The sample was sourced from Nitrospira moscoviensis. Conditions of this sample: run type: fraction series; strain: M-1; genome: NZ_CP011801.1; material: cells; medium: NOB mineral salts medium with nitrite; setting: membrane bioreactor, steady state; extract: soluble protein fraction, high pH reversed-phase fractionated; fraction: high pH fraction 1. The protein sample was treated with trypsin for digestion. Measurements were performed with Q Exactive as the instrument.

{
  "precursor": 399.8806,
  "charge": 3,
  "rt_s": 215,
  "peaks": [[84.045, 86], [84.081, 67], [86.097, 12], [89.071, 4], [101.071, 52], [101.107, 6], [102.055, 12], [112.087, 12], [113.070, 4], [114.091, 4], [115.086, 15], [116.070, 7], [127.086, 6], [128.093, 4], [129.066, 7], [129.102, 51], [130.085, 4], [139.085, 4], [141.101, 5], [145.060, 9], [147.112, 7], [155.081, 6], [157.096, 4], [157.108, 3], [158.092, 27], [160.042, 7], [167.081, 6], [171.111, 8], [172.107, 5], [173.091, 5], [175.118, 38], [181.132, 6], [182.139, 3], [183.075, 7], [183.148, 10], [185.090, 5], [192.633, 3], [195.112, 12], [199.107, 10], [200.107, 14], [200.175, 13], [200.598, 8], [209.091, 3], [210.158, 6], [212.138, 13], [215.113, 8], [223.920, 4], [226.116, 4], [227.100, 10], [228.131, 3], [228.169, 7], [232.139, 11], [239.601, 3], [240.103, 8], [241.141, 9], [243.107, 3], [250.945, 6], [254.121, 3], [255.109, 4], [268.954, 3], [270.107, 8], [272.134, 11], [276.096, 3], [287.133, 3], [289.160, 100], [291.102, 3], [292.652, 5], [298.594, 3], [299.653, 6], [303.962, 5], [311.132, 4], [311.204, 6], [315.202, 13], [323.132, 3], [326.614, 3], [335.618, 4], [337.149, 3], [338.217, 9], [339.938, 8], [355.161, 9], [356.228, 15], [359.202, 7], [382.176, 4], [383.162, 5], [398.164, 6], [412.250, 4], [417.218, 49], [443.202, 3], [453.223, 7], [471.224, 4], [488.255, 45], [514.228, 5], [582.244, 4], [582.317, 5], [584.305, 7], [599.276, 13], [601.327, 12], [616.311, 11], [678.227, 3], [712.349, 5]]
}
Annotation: 289.16: y3, 84.05: immonium E-H2O, 84.08: immonium K-NH3, 101.07: immonium Q, 417.22: y4, 488.26: y5, 175.12: y1, 158.09: y1-NH3, 356.23: b3, 200.18: a2, 102.06: immonium E, 112.09: immonium R-NH3, 272.13: y3-NH3, 232.14: y2, 616.31: y6, 355.16: internal-QPE, 338.22: b3-H2O, 215.11: y2-NH3, 200.60: y4-NH3(2+), 228.17: b2, 101.11: a1, 210.16: b2-H2O, 582.32: b5, 471.22: y5-NH3, 243.11: internal-QGG, 157.11: y1-H2O, 337.15: internal-QPE-H2O
Peptide matches:
1) KVQPEQAQGGR 99%
Chemical formula: C49H84N18O17
Theoretical neutral mass: 1196.6262 Da
Cleavages seen: 8 of 10
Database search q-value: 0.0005
Order taken from the database: K1-V2, P4-E5